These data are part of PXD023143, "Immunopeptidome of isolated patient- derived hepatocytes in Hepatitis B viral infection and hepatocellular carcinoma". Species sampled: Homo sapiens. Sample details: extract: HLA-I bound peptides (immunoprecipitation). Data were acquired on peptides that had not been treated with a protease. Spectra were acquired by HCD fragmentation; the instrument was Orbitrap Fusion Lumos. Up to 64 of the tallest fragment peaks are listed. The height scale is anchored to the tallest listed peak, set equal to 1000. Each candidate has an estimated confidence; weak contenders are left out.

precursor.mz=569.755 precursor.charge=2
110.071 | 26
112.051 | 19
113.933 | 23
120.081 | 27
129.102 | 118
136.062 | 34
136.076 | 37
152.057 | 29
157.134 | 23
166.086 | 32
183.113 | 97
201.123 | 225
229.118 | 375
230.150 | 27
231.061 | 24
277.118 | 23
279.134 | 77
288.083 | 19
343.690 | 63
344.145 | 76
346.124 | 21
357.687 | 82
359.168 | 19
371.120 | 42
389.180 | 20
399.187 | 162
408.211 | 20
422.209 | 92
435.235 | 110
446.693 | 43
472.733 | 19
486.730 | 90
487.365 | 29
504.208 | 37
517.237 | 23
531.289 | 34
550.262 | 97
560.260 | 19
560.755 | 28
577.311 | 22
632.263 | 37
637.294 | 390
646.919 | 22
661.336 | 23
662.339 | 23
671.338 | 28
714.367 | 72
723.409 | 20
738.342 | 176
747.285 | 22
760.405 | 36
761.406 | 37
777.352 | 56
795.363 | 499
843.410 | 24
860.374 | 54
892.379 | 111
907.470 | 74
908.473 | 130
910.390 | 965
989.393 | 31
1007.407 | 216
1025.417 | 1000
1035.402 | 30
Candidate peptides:
#1 IDDGTSDRPY: 99%
Explained intensity: 72%
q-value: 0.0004
From protein: Large ribosomal subunit protein eL27 (RPL27, P61353)
Protein positions: 29-38
Organism: Homo sapiens
Neutral mass: 1137.495 Da
Fragment assignments: y2 (279.134), y3 (435.235), y4 (550.262), y5 (637.294), y6 (738.342), y7 (795.363), y8 (910.390), y9 (1025.417), b2 (229.118), b3 (344.145), b8 (860.374), y7-H2O (777.352), y7-H2O²⁺ (389.180), y8-H2O (892.379), y8-H2O²⁺ (446.693), y9-H2O (1007.407), y9-H2O²⁺ (504.208), a2 (201.123), DD internal (231.061), DDG internal (288.083), SDR internal (359.168), imm. Y (136.076)